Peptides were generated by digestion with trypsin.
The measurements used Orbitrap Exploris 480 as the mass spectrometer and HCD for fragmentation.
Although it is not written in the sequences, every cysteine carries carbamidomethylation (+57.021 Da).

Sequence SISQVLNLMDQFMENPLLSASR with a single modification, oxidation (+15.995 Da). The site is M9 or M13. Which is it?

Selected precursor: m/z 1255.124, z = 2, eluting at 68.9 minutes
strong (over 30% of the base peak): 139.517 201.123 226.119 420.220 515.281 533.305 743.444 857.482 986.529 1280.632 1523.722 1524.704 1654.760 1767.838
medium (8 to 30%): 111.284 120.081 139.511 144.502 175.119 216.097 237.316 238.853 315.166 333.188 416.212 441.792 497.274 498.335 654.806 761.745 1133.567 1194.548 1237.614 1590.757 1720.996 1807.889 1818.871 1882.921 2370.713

Result: site M13, SISQVLNLMDQFM[Oxidation]ENPLLSASR. The modification must be on M13, not on M9, to fit y10 at 1133.567 and y11 at 1280.632.

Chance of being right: 0.99
Peaks accounted for: 175.12 (y1); 333.19 (y3); 420.22 (y4); 533.31 (y5); 743.44 (y7); 857.48 (y8); 1133.57 (y10); 1280.63 (y11); 1654.76 (y14); 1767.84 (y15); 201.12 (b2); 416.21 (b4); 515.28 (b5); 986.53 (b9); 1523.72 (b13); 1590.76 (y14-CH4SO); 497.27 (b5-H2O); 216.10 (internal SQ); 315.17 (internal SQV); 120.08 (immonium F)